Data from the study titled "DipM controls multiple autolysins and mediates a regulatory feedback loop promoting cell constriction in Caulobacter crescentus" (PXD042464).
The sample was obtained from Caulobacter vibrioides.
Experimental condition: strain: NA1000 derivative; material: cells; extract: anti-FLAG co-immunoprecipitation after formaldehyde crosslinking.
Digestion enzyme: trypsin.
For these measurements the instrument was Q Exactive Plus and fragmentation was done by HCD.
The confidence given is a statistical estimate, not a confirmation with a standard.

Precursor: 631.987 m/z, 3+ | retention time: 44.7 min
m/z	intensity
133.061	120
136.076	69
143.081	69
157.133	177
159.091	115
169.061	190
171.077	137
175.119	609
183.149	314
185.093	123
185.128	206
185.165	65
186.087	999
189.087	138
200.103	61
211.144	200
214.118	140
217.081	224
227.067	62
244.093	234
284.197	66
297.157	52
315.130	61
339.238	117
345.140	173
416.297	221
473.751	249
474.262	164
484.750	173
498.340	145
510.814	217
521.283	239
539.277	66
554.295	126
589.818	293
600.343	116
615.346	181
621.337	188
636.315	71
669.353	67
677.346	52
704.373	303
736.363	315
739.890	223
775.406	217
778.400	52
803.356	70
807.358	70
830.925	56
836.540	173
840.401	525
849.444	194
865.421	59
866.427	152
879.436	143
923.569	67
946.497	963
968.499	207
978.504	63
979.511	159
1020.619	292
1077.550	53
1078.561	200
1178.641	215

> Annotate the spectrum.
{"175.119": "y_1", "840.401": "y_8", "704.373": "y_14(2+)", "589.818": "y_11(2+)", "521.283": "y_5", "217.081": "b_2", "739.890": "y_15(2+)", "775.406": "y_16(2+)", "1178.641": "y_11", "968.499": "y_9", "345.140": "b_3", "484.750": "y_9(2+)", "214.118": "AAA internal", "189.087": "a_2", "339.238": "PLK internal", "636.315": "y_6", "315.130": "DQA internal", "830.925": "y_17-NH3(2+)"}

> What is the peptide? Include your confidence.
TDQAAAASPLKGFDAFAGR
P(correct): 99%

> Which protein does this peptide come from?
Uncharacterized protein (CCNA_00221, A0A0H3C4R2), residues 69 to 87.

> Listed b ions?
b2 and b3.

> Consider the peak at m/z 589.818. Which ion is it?
Peak at m/z 589.818, assigned y_11(2+): the last 11 residues (PLKGFDAFAGR), charge 2+.